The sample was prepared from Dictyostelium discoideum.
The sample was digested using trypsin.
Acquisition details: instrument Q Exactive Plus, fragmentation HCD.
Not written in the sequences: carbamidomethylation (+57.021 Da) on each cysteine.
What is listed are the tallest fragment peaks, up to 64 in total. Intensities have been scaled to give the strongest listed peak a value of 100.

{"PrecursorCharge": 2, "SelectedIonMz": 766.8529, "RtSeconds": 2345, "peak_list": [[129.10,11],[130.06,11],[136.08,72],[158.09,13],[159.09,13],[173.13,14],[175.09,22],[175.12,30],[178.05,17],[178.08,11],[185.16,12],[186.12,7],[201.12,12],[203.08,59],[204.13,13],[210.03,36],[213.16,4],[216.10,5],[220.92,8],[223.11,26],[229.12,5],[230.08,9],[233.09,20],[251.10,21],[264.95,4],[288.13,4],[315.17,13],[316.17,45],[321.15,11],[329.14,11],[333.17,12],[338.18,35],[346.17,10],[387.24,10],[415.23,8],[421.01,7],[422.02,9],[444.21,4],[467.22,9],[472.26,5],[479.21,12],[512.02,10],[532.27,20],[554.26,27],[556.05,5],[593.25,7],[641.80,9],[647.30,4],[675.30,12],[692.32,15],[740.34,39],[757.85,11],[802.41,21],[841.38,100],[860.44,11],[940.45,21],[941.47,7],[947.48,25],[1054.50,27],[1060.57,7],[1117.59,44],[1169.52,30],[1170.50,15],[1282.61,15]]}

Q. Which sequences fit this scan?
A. YSLDNVTWSEYR [very high, 99%]

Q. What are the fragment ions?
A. 841.38 is y6 | 136.08 is immonium Y | 740.34 is y5 | 338.18 is y2 | 1169.52 is y9 | 175.12 is y1 | 554.26 is y4 | 1054.50 is y8 | 223.11 is a2 | 940.45 is y7 | 251.10 is b2 | 233.09 is b2-H2O | 692.32 is b6 | 1282.61 is y10 | 173.13 is internal SL-CO | 159.09 is immonium W | 315.17 is internal NVT | 158.09 is y1-NH3 | 201.12 is internal SL | 479.21 is b4 | 675.30 is b6-NH3 | 321.15 is y2-NH3 | 329.14 is internal DNV | 757.85 is prec-H2O(2+) | 346.17 is b3-H2O | 230.08 is internal DN | 641.80 is y10(2+) | 467.22 is y3 | 593.25 is b5 | 229.12 is internal LD | 288.13 is internal TW

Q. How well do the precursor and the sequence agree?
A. The m/z calculates to 766.8544, so the error is -2.0 ppm.

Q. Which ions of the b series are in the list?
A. b2, b4, b5 and b6.